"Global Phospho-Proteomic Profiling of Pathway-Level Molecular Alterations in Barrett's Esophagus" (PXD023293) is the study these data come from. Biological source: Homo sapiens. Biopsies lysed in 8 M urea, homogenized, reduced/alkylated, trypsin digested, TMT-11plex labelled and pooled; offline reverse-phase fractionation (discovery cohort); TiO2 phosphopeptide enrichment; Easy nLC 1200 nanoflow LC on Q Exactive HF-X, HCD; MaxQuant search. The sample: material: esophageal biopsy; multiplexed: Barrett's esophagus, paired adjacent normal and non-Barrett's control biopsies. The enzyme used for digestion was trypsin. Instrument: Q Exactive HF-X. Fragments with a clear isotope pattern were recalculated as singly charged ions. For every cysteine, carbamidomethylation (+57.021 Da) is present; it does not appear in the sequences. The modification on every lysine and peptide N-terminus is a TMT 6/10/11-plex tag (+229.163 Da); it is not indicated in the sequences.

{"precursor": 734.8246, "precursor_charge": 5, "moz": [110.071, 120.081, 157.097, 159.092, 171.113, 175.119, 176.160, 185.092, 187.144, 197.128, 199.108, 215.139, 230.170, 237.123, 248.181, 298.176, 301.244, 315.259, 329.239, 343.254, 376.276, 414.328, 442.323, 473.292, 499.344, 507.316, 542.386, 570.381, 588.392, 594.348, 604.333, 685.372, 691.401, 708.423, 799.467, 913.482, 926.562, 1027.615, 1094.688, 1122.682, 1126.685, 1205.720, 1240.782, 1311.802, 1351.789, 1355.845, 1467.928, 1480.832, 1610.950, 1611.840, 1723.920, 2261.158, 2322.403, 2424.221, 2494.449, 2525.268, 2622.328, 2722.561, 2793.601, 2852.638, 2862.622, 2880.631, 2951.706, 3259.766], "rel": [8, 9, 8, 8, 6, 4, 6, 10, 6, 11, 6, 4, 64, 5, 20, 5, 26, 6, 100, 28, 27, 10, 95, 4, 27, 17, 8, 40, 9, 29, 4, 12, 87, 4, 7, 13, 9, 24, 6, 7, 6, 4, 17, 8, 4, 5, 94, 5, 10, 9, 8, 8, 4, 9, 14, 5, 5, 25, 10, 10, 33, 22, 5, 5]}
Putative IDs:
  VSGPDLDLNLKGPSLKGDLDASVPSMK | 99%
Modifications: only the fixed ones
Monoisotopic mass: 3669.0834 Da
Intensity explained: 46%
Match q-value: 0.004
From protein: Neuroblast differentiation-associated protein AHNAK (AHNAK, Q09666)
Protein positions: 5297-5323
Protein's organism: Homo sapiens
Observed mass: 3669.087 Da
Stretches of unproven order: S2-G3, P4-D5, L6-D7, L8-K11, G12-K16, G17-D18, L19-D20
Explained peaks: [(230.170, "intact tag"), (298.176, "PSL internal"), (301.244, "a(1)"), (329.239, "b(1)"), (376.276, "y(1)"), (473.292, "b(3)"), (507.316, "y(2)"), (594.348, "y(3)"), (685.372, "b(5)"), (691.401, "y(4)"), (913.482, "b(7)"), (1610.950, "b(11)"), (2322.403, "b(16)"), (2494.449, "b(18)"), (2722.561, "b(20)"), (2793.601, "b(21)"), (2852.638, "a(22)"), (2862.622, "b(22)-18"), (2880.631, "b(22)")]